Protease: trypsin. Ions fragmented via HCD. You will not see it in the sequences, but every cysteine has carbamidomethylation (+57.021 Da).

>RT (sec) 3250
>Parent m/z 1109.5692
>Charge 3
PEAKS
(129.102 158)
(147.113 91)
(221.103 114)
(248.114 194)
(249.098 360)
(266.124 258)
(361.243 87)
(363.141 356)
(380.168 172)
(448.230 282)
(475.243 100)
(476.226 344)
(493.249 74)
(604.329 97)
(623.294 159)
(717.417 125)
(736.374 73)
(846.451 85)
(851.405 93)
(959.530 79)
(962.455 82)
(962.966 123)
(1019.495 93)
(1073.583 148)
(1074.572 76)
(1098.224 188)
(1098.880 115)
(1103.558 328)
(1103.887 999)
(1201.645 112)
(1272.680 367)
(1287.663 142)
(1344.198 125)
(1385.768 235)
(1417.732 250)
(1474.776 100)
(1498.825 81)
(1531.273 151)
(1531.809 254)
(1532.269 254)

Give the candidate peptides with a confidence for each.
QHNIFLDQMTIDEDKLIAQNLELNETIK (99%)

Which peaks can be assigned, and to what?
  129.102 y1-18
  147.113 y1
  248.114 b2-18
  249.098 b2-17
  266.124 b2
  361.243 y3
  363.141 b3-17
  380.168 b3
  475.243 b4-18
  476.226 b4-17
  493.249 b4
  604.329 y5
  623.294 b5-17
  717.417 y6
  736.374 b6-17
  846.451 y7
  851.405 b7-17
  959.530 y8
  962.455 b16-18^2
  962.966 b16-17^2
  1019.495 b17-17^2
  1073.583 y9
  1103.558 precursor-18^3
  1103.887 precursor-17^3
  1201.645 y10
  1272.680 y11
  1287.663 y22^2
  1344.198 y23^2
  1385.768 y12
  1417.732 y24^2
  1498.825 y13
  1531.273 y26^2

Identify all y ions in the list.
y1, y3, y5, y6, y7, y8, y9, y10, y11, y12, y13, y22, y23, y24 and y26.

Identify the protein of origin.
Kinesin-like protein KIF11 (KIF11, P52732), residues 876 to 903.